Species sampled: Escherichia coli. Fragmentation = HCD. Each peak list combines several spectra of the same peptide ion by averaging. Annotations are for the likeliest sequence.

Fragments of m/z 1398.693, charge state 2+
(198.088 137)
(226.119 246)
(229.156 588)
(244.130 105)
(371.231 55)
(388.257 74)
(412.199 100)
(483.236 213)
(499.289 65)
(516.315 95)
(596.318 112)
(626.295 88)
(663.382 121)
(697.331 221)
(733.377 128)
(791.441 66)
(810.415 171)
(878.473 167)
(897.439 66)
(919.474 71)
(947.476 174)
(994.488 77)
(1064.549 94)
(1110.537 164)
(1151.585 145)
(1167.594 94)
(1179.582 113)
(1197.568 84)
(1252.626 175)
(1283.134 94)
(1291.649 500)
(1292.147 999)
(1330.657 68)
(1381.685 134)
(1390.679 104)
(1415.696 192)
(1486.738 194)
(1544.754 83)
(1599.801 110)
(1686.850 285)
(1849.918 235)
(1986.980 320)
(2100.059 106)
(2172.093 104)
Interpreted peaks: y3 +QLK 388.257, y4 +Q 516.315, y5 +F 663.382, y6 +Q 791.441, y7 +S 878.473, y8 +W 1064.549, y9 +S 1151.585, y10 +T 1252.626, y11 +Y 1415.696, y12 +A 1486.738, y14 +SL 1686.850, y15 +Y 1849.918, y16 +H 1986.980, y17 +I 2100.059, y21^2 1291.649, b5 626.295, b6 +A 697.331, b7 +I 810.415, b8 +H 947.476, b9 +Y 1110.537, b10 +S 1197.568, b12 +LA 1381.685, b13 +Y 1544.754, y3-NH3 371.231, y4-NH3 499.289, y21-NH3^2 1283.134, a8 919.474, int(PQ) 226.119, int(PQW) 412.199, int(PQWA) 483.236, int(PQWAI) 596.318, int(PQWAIH) 733.377, y21^2+i 1292.147
Candidates:
1) VDPQWAIHYSLAYTSWSQFQQLK (confidence 99%)
PTMs: none; Chemical formula: C132H186N32O36; Bonds covered: 17 of 22; Protein: Long-chain fatty acid transport protein (fadL, P10384); Protein positions: 308-330; Protein's organism: Escherichia coli; Stretches of unproven order: V1-D2, P3-W5, Q21-K23